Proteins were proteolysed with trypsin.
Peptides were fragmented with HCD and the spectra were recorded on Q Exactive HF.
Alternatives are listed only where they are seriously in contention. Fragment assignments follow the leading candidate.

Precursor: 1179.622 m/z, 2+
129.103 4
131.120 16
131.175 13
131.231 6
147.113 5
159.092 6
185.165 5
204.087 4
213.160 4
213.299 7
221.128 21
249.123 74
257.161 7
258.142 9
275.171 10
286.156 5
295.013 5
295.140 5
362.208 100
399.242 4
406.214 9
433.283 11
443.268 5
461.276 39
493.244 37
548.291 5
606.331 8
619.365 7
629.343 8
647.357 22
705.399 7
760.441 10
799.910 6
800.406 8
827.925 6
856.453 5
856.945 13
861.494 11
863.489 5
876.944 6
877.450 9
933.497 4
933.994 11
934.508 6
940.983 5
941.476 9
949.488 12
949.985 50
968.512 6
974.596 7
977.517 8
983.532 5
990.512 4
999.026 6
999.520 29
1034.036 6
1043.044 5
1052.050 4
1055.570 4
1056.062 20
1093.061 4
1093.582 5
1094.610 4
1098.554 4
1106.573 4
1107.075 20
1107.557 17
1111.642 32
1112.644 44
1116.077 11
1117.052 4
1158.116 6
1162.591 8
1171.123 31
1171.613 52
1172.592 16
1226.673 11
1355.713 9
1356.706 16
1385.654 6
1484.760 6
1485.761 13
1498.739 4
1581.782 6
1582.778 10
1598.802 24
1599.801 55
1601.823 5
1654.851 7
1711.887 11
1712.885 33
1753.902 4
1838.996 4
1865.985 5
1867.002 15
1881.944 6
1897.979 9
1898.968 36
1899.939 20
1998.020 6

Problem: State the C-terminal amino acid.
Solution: The residue is lysine (K).

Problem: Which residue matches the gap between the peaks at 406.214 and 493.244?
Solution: Taking the difference yields 87.030, in agreement with serine (S), residue mass 87.032.

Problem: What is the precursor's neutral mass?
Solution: Applying (m/z − 1.00728) × 2 yields 2357.229 Da.

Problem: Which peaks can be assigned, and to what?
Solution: 147.113 = y1, 275.171 = y2, 406.214 = y3, 493.244 = y4, 606.331 = y5, 705.399 = y6, 861.494 = y7, 974.596 = y8, 1111.642 = y9, 1226.673 = y10, 1355.713 = y11, 1484.760 = y12, 1598.802 = y13, 799.910 = y13++, 1711.887 = y14, 856.453 = y14++, 1897.979 = y15, 949.488 = y15++, 999.026 = y16++, 1055.570 = y17++, 249.123 = b2, 362.208 = b3, 461.276 = b4, 647.357 = b5, 760.441 = b6, 876.944 = b14++, 1865.985 = b15, 933.497 = b15++, 1106.573 = b18++, 129.103 = y1-H2O, 257.161 = y2-H2O, 258.142 = y2-NH3, 1094.610 = y9-NH3, 1581.782 = y13-NH3, 940.983 = y15-NH3++, 990.512 = y16-NH3++, 443.268 = b4-H2O, 629.343 = b5-H2O, 968.512 = b16-NH3++, 1034.036 = b17-NH3++, 221.128 = a2, 433.283 = a4, 619.365 = a5, 1171.123 = parent-NH3++, 185.165 = LV-CO internal, 213.160 = LV internal, 286.156 = VW internal, 399.242 = LVW internal, 159.092 = imm(W), 800.406 = y13++ iso1, 877.450 = b14++ iso1, 941.476 = y15-NH3++ iso1, 1112.644 = y9 iso1, 1582.778 = y13-NH3 iso1

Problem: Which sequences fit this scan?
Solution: TFLVWINEEDHLRVISMQK
Posterior probability: 99%

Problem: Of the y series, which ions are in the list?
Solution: y1, y2, y3, y4, y5, y6, y7, y8, y9, y10, y11, y12, y13, y14, y15, y16 and y17.